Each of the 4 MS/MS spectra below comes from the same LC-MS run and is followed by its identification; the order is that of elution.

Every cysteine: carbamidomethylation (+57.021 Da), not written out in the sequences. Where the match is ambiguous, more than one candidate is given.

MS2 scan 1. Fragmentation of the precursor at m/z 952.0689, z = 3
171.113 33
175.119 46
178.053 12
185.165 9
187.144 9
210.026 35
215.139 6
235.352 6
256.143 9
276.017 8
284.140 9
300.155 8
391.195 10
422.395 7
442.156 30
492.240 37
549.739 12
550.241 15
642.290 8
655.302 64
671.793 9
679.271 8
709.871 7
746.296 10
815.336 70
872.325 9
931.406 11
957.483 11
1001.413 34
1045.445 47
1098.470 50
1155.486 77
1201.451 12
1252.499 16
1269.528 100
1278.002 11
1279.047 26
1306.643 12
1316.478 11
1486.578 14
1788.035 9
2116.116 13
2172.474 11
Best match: GLESNNCRNPDNDVNGPWCYTTDR, 99%
What each peak is:
175.119,y1
391.195,y3
492.240,y4
655.302,y5
815.336,y6
1001.413,y7
1098.470,y8
549.739,y8(2+)
1155.486,y9
1269.528,y10
171.113,b2
300.155,b3
931.406,b8
1045.445,b9
1486.578,b13
1252.499,y10-NH3
256.143,int(PW-CO)
284.140,int(PW)
442.156,int(PDND)
550.241,y8(2+) isotope

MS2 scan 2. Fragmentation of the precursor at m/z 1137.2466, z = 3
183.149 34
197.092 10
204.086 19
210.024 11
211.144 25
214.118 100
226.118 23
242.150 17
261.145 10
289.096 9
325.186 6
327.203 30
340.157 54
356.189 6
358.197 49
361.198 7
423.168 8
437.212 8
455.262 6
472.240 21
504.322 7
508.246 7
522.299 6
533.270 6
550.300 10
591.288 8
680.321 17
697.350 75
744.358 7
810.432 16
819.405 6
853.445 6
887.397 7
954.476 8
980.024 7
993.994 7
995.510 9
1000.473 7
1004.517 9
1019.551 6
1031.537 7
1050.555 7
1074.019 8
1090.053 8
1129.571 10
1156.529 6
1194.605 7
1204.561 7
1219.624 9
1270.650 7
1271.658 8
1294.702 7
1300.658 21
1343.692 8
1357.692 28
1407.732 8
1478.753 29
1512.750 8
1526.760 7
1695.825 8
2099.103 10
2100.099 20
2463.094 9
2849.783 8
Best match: VNIQCPIECLRPELLADALAEGHIPQNPLE, 90%
What each peak is:
261.145,y2
358.197,y3
472.240,y4
697.350,y6
810.432,y7
1004.517,y9
214.118,b2
327.203,b3
455.262,b4
954.476,b8
1300.658,b23(2+)
1526.760,b27(2+)
680.321,y6-NH3
1219.624,y22-H2O(2+)
197.092,b2-NH3
1194.605,b21-H2O(2+)
183.149,int(PI-CO)
211.144,int(PI)
226.118,int(PQ)
242.150,int(IQ)
289.096,int(QC)
325.186,int(NPL)
437.212,int(EGHI)
550.300,int(PQNPL)

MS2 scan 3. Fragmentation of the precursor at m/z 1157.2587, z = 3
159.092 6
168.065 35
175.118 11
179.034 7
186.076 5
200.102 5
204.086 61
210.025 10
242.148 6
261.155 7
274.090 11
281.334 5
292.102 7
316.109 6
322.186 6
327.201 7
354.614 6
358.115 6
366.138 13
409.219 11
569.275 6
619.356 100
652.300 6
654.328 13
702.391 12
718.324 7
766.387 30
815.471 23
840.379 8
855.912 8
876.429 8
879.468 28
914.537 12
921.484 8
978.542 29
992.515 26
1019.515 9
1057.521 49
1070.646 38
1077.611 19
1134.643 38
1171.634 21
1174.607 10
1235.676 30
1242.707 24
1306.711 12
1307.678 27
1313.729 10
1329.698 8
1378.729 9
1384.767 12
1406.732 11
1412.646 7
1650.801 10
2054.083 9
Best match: VAVSEVAHQASLDVDEAGATAAAATGVVLM(ox)PLSFR, 90%
What each peak is:
175.118,y1
322.186,y2
409.219,y3
619.356,y5
766.387,y6
879.468,y7
978.542,y8
1077.611,y9
1134.643,y10
1235.676,y11
1306.711,y12
921.484,b9
992.515,b10
1307.678,b13
654.328,b13(2+)
1406.732,b14
1650.801,b16
702.391,y6-CH4SO
815.471,y7-CH4SO
1174.607,b12-H2O
1378.729,a14
200.102,int(QA)

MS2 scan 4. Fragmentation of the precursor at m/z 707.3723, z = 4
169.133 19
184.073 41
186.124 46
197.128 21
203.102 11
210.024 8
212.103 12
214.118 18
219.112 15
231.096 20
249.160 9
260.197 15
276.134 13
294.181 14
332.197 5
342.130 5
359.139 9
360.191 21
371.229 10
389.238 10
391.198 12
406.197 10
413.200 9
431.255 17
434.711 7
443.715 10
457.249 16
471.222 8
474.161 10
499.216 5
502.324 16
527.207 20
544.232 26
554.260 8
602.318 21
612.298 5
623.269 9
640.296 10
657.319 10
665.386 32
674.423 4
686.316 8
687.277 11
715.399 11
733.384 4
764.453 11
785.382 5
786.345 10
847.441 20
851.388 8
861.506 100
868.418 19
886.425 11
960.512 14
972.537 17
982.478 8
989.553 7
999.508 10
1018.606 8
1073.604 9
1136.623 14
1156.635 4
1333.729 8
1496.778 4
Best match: LSDNNIQTIFAITEEFQPVYLELK picked at isotope +1, 90%
What each peak is:
260.197,y2
389.238,y3
502.324,y4
665.386,y5
764.453,y6
861.506,y7
431.255,y7(2+)
989.553,y8
1136.623,y9
544.232,b5
657.319,b6
785.382,b7
886.425,b8
999.508,b9
371.229,y3-H2O
972.537,y8-NH3
527.207,b5-NH3
640.296,b6-NH3
868.418,b8-H2O
982.478,b9-NH3
169.133,int(PV-CO)
197.128,int(PV)
203.102,int(TE-CO)
219.112,int(FA)
231.096,int(TE)
276.134,int(FQ)
332.197,int(IFA)
360.191,int(PVY)
406.197,int(YLE)
602.318,int(PVYLE)
715.399,int(PVYLEL)

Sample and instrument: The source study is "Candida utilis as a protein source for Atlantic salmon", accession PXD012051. The sample comes from Salmo salar. Sample conditions: material: blood plasma. Digestion of the proteins employed trypsin. The instrument was Q Exactive.